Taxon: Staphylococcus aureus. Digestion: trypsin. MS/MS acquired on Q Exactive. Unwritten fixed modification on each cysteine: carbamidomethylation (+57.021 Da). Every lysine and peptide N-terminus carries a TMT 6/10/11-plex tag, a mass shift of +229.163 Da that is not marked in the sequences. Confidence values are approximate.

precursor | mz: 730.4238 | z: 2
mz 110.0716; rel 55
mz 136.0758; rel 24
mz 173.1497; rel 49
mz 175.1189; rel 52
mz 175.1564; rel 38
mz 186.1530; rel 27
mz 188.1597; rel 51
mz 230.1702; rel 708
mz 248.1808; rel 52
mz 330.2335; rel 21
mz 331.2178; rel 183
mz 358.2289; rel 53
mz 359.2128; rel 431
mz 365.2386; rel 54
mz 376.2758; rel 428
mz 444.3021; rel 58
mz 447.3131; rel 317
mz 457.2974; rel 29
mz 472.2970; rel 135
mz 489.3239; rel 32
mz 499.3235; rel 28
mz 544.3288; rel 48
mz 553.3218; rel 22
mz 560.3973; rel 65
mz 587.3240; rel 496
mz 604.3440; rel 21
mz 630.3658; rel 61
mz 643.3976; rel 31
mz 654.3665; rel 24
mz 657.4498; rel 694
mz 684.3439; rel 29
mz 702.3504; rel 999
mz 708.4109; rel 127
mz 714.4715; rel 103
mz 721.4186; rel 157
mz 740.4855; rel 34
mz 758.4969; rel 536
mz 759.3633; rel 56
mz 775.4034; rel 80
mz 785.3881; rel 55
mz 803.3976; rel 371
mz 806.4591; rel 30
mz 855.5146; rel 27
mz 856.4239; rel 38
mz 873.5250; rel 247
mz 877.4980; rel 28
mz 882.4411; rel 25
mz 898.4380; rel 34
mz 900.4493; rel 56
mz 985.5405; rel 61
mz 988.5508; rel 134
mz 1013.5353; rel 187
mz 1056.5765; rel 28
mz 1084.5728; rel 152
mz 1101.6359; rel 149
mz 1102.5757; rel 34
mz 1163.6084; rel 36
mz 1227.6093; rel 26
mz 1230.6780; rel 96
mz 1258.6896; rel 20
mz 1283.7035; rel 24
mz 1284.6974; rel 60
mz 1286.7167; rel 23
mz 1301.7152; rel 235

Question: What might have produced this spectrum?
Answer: ELDDTPLAK (confidence 99%)

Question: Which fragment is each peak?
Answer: 230.17 whole tag, 331.22 a1, 359.21 b1, 376.28 y1, 444.30 a2, 447.31 y2, 472.30 b2, 560.40 y3, 587.32 b3, 657.45 y4, 684.34 b4-H2O, 702.35 b4, 721.42 precursor-H2O²⁺, 740.49 y5-H2O, 758.50 y5, 775.40 a5, 785.39 b5-H2O, 803.40 b5, 855.51 y6-H2O, 873.53 y6, 882.44 b6-H2O, 900.45 b6, 985.54 a7, 988.55 y7, 1013.54 b7, 1056.58 a8, 1084.57 b8, 1101.64 y8

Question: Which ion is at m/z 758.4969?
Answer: m/z 758.4969 is labelled y5, which refers to the last 5 residues (TPLAK), charge 1+.

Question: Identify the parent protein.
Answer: 2-oxoacid ferredoxin oxidoreductase (porB, W8UY88), residues 262 to 270 (not unique: other genes encoding it, 3).

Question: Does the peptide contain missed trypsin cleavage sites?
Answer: No.